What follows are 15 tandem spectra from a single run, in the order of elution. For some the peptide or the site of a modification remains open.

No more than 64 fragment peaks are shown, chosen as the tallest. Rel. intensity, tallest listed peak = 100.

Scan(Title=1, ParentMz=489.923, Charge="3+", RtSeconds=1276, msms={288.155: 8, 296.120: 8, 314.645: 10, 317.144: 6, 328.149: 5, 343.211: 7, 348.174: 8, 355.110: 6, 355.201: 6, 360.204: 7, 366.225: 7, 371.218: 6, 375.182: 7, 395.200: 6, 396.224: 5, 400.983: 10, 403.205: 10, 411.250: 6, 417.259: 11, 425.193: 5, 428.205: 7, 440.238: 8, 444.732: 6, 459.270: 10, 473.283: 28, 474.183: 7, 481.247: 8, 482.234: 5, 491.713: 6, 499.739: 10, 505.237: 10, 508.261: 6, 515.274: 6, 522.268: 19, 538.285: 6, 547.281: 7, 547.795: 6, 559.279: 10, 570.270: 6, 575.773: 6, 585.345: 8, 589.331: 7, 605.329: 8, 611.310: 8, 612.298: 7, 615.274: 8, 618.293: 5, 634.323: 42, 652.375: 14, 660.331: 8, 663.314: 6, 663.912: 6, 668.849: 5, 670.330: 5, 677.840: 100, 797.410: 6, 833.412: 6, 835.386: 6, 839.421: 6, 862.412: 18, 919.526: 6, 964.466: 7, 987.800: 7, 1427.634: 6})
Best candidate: ISSSLTSNRPYSR (prob. 90%)
Marked peaks:
m/z 522.27: y4
m/z 547.28: y9^2+
m/z 634.32: y11^2+
m/z 677.84: y12^2+
m/z 288.16: b3
m/z 375.18: b4
m/z 505.24: y4-NH3
m/z 862.41: y7-NH3
m/z 482.23: y8-NH3^2+
m/z 538.29: y9-H2O^2+

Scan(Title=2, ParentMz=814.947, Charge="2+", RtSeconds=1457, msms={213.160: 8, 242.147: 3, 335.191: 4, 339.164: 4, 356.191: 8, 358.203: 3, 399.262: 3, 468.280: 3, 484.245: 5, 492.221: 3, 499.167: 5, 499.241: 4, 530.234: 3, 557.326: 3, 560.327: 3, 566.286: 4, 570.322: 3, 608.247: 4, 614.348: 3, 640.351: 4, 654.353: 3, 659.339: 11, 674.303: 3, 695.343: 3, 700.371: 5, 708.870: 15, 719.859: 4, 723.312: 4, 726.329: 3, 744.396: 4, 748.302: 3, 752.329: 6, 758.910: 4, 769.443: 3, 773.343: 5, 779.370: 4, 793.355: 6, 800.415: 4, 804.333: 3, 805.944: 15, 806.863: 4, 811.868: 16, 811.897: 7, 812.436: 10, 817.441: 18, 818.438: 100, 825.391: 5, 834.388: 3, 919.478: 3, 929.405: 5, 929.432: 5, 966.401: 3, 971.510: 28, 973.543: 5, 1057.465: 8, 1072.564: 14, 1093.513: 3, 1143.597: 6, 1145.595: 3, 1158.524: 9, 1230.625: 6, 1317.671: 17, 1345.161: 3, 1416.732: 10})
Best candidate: LVVSSATPQEVENKK (prob. 90%)
Marked peaks:
m/z 971.51: y8
m/z 1072.56: y9
m/z 1143.60: y10
m/z 1230.63: y11
m/z 1317.67: y12
m/z 659.34: y12^2+
m/z 1416.73: y13
m/z 708.87: y13^2+
m/z 213.16: b2
m/z 399.26: b4
m/z 557.33: b6
m/z 468.28: b5-H2O
m/z 805.94: p-H2O^2+

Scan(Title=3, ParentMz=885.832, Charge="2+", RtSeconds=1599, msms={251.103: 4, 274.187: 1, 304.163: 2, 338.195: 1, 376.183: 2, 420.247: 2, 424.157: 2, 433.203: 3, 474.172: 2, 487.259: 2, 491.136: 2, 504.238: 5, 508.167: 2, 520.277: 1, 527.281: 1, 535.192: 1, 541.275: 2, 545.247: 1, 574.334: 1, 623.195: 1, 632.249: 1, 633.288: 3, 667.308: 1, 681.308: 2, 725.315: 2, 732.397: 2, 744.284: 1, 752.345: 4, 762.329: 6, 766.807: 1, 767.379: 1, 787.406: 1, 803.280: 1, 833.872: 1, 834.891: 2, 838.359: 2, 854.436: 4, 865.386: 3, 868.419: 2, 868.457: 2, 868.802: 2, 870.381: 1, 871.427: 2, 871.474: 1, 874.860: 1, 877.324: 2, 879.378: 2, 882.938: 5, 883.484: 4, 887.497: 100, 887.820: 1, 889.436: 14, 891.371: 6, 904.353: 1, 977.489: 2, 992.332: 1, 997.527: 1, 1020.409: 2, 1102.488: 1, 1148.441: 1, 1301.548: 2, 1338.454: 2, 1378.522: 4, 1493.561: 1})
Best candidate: DYNDDQEEEEAEER (prob. 99%)
Marked peaks:
m/z 304.16: y2
m/z 433.20: y3
m/z 504.24: y4
m/z 633.29: y5
m/z 762.33: y6
m/z 891.37: y7
m/z 1020.41: y8
m/z 632.25: y10^2+
m/z 1378.52: y11
m/z 508.17: b4
m/z 623.20: b5
m/z 1338.45: b11
m/z 491.14: b4-NH3
m/z 251.10: a2
m/z 877.32: p-NH3^2+

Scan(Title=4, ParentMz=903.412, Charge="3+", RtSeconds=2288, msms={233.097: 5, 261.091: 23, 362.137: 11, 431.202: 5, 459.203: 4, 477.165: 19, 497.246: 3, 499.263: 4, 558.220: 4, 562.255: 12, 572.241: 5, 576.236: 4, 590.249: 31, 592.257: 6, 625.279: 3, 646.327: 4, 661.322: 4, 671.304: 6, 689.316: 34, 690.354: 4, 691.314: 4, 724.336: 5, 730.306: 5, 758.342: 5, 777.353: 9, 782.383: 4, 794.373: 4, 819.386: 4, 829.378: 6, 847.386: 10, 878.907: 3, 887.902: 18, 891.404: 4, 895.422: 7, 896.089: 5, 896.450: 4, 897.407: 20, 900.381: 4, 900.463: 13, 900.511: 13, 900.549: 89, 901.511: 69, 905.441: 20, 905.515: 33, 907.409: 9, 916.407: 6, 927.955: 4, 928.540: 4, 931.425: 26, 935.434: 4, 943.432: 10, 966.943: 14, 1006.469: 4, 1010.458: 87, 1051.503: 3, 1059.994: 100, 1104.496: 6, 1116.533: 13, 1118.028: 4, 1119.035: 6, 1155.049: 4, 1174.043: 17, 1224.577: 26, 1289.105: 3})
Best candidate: METDIVSASSTVSQEEHVSGDTSSPK (prob. 90%)
Marked peaks:
m/z 887.90: y17^2+
m/z 931.43: y18^2+
m/z 966.94: y19^2+
m/z 1010.46: y20^2+
m/z 1059.99: y21^2+
m/z 1116.53: y22^2+
m/z 1174.04: y23^2+
m/z 1224.58: y24^2+
m/z 1289.11: y25^2+
m/z 261.09: b2
m/z 362.14: b3
m/z 477.17: b4
m/z 590.25: b5
m/z 689.32: b6
m/z 847.39: b8
m/z 916.41: b17^2+
m/z 878.91: y17-H2O^2+
m/z 572.24: b5-H2O
m/z 671.30: b6-H2O
m/z 758.34: b7-H2O
m/z 829.38: b8-H2O
m/z 1104.50: b11-H2O
m/z 233.10: a2
m/z 562.26: a5
m/z 661.32: a6
m/z 819.39: a8
m/z 897.41: p-H2O^3+

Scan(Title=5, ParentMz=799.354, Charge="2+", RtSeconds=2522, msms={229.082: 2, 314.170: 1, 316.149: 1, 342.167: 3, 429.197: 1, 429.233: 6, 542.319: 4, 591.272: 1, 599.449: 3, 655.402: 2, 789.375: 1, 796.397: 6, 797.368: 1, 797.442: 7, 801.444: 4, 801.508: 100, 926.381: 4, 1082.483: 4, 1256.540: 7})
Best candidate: ELGESELNWDDYK (prob. 60%); alternatively other (prob. 40%)
Marked peaks:
m/z 1082.48: y8
m/z 429.20: b4

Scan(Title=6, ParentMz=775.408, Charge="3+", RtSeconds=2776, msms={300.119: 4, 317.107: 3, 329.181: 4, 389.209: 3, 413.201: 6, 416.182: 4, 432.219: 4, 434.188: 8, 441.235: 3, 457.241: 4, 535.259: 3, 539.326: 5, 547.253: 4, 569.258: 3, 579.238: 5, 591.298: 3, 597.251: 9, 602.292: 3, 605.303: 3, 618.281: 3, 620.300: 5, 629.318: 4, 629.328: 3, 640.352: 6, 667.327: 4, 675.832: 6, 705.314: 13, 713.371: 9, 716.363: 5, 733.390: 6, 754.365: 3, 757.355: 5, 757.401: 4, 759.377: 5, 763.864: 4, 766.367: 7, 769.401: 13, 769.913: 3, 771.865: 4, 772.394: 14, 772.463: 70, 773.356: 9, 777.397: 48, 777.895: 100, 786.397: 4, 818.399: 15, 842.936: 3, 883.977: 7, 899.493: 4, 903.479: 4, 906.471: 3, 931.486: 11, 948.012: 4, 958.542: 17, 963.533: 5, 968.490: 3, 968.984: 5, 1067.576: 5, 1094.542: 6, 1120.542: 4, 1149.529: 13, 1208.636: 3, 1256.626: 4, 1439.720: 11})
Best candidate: NSDLKDILPYGFAIHHAGLSR (prob. 90%)
Marked peaks:
m/z 640.35: y6
m/z 777.40: y7
m/z 389.21: y7^2+
m/z 713.37: y13^2+
m/z 769.91: y14^2+
m/z 883.98: y16^2+
m/z 948.01: y17^2+
m/z 317.11: b3
m/z 786.40: b7
m/z 899.49: b8
m/z 842.94: b15^2+
m/z 441.24: b8-H2O^2+
m/z 769.40: p-H2O^3+

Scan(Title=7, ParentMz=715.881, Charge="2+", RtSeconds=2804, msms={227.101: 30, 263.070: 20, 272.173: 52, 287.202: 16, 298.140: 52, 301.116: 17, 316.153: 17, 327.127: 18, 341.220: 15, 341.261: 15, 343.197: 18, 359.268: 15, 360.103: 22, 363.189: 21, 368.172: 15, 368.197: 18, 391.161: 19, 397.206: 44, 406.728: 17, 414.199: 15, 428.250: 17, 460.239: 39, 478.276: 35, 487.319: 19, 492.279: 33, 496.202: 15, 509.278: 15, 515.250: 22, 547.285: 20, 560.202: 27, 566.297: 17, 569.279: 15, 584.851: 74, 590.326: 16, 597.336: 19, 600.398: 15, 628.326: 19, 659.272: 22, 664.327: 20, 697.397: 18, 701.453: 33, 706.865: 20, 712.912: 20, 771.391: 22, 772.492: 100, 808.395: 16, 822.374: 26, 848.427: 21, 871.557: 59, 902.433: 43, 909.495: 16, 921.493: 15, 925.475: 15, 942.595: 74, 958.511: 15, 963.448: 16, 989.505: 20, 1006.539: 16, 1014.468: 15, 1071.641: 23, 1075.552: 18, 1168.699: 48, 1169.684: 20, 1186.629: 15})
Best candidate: M(ox)DPEAVATLQLVK (prob. 99%)
Marked peaks:
m/z 359.27: y3
m/z 487.32: y4
m/z 600.40: y5
m/z 701.45: y6
m/z 772.49: y7
m/z 871.56: y8
m/z 942.60: y9
m/z 1071.64: y10
m/z 1168.70: y11
m/z 584.85: y11^2+
m/z 263.07: b2
m/z 560.20: b5
m/z 659.27: b6
m/z 496.20: b5-CH4SO
m/z 706.87: p-H2O^2+
m/z 298.14: internal PEA
m/z 341.22: internal QLV
m/z 343.20: internal TLQ
m/z 397.21: internal PEAV

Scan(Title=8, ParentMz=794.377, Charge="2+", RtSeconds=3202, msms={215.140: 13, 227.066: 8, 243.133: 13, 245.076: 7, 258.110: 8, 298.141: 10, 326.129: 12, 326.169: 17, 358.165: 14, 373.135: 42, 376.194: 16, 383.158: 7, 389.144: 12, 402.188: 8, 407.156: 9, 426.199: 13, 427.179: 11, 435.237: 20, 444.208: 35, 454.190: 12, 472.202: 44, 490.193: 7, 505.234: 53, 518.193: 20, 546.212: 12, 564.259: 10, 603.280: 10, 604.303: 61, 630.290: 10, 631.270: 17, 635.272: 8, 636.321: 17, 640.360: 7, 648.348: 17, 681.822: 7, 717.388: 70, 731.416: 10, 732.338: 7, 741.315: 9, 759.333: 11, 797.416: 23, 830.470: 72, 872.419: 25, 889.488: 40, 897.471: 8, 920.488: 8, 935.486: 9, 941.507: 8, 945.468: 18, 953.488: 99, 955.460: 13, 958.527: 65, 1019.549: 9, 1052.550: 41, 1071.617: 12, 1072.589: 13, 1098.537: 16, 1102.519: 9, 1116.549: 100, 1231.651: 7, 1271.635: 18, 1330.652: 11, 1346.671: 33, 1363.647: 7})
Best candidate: GAEDVYGTFNVLM(ox)R (prob. 90%)
Marked peaks:
m/z 435.24: y3
m/z 648.35: y5
m/z 953.49: y8
m/z 1116.55: y9
m/z 1330.65: y11
m/z 258.11: b3
m/z 373.14: b4
m/z 472.20: b5
m/z 635.27: b6
m/z 731.42: y6-CH4SO
m/z 889.49: y8-CH4SO
m/z 1052.55: y9-CH4SO
m/z 1098.54: y9-H2O
m/z 454.19: b5-H2O
m/z 444.21: a5
Probably mixed in: LEDC(cam)LQLLVESNR (2+), giving b2 243.13, y3 376.19, y4 505.23, b4 518.19, y5 604.30, y6 717.39, b6 759.33, y7 830.47, b7 872.42, y8 958.53, y9 1071.62, y10 1231.65, y11 1346.67

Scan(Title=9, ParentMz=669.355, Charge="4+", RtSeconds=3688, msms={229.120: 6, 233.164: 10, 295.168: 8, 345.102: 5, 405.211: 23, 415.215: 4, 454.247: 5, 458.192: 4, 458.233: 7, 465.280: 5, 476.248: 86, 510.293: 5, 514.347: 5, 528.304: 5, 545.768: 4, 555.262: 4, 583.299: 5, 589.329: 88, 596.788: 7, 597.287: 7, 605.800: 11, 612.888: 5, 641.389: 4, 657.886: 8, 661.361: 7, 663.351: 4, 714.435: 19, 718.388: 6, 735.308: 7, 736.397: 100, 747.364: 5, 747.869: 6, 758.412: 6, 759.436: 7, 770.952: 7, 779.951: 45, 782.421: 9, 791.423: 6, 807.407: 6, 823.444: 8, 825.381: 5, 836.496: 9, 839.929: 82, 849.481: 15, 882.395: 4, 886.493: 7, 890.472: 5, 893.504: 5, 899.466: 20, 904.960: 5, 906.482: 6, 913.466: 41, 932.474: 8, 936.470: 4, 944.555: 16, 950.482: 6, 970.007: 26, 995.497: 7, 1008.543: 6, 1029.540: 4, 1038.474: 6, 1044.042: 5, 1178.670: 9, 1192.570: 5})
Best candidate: IATLELFRPHGEAQDFLFIATER (prob. 99%)
Marked peaks:
m/z 405.21: y3
m/z 476.25: y4
m/z 589.33: y5
m/z 295.17: y5^2+
m/z 736.40: y6
m/z 849.48: y7
m/z 528.30: b5
m/z 641.39: b6
m/z 944.56: b8
m/z 1178.67: b10
m/z 718.39: b13^2+
m/z 782.42: b14^2+
m/z 839.93: b15^2+
m/z 913.47: b16^2+
m/z 970.01: b17^2+
m/z 458.23: y4-H2O
m/z 510.29: b5-H2O
m/z 904.96: b16-NH3^2+

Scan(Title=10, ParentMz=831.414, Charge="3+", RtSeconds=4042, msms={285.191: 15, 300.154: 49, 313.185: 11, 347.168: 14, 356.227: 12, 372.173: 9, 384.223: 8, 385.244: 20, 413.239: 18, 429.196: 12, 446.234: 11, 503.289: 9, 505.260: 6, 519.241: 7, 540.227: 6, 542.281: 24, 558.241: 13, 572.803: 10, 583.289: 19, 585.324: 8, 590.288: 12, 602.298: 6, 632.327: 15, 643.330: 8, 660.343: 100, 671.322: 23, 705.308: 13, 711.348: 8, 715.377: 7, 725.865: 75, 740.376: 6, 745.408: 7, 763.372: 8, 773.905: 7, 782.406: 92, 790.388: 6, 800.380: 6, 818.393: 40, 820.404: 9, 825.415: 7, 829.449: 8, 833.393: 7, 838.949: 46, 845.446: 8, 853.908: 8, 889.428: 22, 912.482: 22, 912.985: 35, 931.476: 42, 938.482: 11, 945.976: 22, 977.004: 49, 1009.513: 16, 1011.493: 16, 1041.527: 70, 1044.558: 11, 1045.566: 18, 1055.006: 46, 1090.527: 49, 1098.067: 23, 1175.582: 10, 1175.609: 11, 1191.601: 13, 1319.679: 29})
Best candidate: AAGLASMIAAMRPDIDNIDEYVR (prob. 90%)
Marked peaks:
m/z 818.39: y13^2+
m/z 853.91: y14^2+
m/z 889.43: y15^2+
m/z 945.98: y16^2+
m/z 1011.49: y17^2+
m/z 1055.01: y18^2+
m/z 1090.53: y19^2+
m/z 1175.58: y21^2+
m/z 313.19: b4
m/z 384.22: b5
m/z 602.30: b7
m/z 715.38: b8
m/z 572.80: b12^2+
m/z 285.19: a4
m/z 356.23: a5
m/z 825.42: p-H2O^3+
Probably mixed in: LGEIEEFILMPNVANLQHVGDR (3+), giving b3 300.15, y3 347.17, b4 413.24, y4 446.23, b5 542.28, b6 671.32, y6 711.35, b8 931.48, y8 938.48, y9 1009.51, b9 1044.56, y12 1319.68

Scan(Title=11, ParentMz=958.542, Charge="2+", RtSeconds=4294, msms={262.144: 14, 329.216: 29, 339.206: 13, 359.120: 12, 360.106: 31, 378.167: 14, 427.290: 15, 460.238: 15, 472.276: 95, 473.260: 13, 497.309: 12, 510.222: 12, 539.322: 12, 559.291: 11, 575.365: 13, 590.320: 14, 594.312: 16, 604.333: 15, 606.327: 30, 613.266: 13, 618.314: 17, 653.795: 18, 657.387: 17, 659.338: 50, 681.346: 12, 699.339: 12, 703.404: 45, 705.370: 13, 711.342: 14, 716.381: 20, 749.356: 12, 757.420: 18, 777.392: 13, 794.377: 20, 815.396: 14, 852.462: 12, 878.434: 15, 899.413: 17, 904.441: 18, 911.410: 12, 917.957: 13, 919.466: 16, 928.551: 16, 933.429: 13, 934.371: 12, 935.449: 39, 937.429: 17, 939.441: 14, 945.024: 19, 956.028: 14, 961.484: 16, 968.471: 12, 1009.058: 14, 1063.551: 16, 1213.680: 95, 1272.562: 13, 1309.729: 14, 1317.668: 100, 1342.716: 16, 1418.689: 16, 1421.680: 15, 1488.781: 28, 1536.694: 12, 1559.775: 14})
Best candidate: LVLTFEPSTPFLVPLDK (prob. 90%)
Marked peaks:
m/z 262.14: y2
m/z 472.28: y4
m/z 928.55: y8
m/z 1213.68: y11
m/z 1342.72: y12
m/z 852.46: y15^2+
m/z 427.29: b4
m/z 703.40: b6
m/z 378.17: internal TFE

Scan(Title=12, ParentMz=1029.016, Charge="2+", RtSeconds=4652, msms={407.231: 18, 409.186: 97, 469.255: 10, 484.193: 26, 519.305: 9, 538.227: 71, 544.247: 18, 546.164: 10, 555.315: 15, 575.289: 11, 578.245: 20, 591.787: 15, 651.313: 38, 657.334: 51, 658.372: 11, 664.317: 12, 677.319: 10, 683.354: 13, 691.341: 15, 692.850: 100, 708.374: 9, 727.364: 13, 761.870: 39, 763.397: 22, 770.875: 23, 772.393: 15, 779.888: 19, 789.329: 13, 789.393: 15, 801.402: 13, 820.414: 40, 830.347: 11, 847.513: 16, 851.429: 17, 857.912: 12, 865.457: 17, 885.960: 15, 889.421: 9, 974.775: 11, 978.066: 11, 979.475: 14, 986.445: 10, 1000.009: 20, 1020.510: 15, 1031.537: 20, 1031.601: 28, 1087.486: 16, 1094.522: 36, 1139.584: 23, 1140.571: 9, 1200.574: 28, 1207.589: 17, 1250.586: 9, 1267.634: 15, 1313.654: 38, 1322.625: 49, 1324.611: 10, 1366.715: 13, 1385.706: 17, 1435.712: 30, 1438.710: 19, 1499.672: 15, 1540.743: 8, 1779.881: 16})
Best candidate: DVFSELVQDGYGNLIIM(ox)K (prob. 90%)
Marked peaks:
m/z 407.23: y3
m/z 1139.58: y10
m/z 1267.63: y11
m/z 1366.72: y12
m/z 578.25: b5
m/z 691.34: b6
m/z 1250.59: y11-NH3
m/z 772.39: b7-H2O
m/z 1020.51: p-NH3^2+

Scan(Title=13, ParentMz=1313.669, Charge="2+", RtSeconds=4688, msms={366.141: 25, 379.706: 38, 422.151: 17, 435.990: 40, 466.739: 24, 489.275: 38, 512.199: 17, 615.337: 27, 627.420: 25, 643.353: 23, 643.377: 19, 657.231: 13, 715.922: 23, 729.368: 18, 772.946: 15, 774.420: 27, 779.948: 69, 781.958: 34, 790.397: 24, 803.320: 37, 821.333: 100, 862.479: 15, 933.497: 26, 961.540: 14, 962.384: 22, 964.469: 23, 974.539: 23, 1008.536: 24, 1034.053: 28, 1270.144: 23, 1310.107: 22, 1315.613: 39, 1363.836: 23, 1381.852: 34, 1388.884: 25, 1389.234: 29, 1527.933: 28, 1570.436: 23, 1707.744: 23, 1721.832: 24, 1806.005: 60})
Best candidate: MEADSSTVPIQPIVVAELMEPLEK (prob. 60%); alternatively other (prob. 40%)
Marked peaks:
m/z 615.34: y5
m/z 1806.01: y16
m/z 821.33: b8
m/z 803.32: b8-H2O

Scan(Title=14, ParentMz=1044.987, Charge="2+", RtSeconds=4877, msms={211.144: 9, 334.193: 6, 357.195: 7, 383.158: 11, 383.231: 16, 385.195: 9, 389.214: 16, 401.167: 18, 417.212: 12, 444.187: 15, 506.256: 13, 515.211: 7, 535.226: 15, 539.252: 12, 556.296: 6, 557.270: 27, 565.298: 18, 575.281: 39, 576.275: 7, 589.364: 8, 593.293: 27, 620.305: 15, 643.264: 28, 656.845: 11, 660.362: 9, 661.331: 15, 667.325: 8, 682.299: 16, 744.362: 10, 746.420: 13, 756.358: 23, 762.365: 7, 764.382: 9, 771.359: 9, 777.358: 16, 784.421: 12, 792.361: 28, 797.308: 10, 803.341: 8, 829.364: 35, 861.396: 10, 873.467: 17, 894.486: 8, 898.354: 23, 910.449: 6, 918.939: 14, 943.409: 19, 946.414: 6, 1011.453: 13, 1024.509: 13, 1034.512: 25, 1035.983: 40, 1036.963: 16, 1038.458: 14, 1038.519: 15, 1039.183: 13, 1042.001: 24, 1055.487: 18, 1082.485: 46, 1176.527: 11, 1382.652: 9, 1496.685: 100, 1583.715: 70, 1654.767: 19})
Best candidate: FSSLASPDDLLNFFNDMR (prob. 90%)
Marked peaks:
m/z 535.23: y4
m/z 682.30: y5
m/z 829.36: y6
m/z 943.41: y7
m/z 1496.69: y12
m/z 1583.72: y13
m/z 792.36: y13^2+
m/z 1654.77: y14
m/z 506.26: b5
m/z 593.29: b6
m/z 918.94: y16-H2O^2+
m/z 417.21: b4-H2O
m/z 575.28: b6-H2O
m/z 565.30: a6
m/z 1035.98: p-H2O^2+

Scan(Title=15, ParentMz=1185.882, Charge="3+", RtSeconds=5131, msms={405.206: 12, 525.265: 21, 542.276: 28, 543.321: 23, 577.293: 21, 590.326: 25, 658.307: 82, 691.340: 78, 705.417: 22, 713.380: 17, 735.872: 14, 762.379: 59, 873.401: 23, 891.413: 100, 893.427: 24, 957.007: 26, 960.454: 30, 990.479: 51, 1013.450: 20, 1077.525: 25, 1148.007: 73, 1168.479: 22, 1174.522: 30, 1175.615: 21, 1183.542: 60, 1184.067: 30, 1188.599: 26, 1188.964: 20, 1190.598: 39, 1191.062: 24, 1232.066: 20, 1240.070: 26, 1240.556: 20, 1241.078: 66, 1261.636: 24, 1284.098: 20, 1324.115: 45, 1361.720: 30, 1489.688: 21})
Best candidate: AAESLADPEEYSNLFEDWQVALSVEANTAETR (prob. 90%)
Marked peaks:
m/z 405.21: y3
m/z 577.29: y5
m/z 691.34: y6
m/z 762.38: y7
m/z 891.41: y8
m/z 990.48: y9
m/z 1077.53: y10
m/z 1190.60: y11
m/z 1261.64: y12
m/z 658.31: b7
m/z 1013.45: b10
m/z 873.40: y8-H2O
m/z 735.87: y14-H2O^2+
m/z 525.27: b6-H2O

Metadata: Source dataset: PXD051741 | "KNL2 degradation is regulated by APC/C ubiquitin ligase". The material is from Arabidopsis thaliana. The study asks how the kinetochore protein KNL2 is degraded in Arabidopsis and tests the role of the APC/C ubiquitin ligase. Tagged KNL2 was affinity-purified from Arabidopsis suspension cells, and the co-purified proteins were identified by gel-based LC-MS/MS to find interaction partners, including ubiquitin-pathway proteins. The sample: extract: IgG bead affinity purification, in-gel tryptic digest. The proteins had been digested by trypsin. The mass spectrometer used for acquisition was maXis.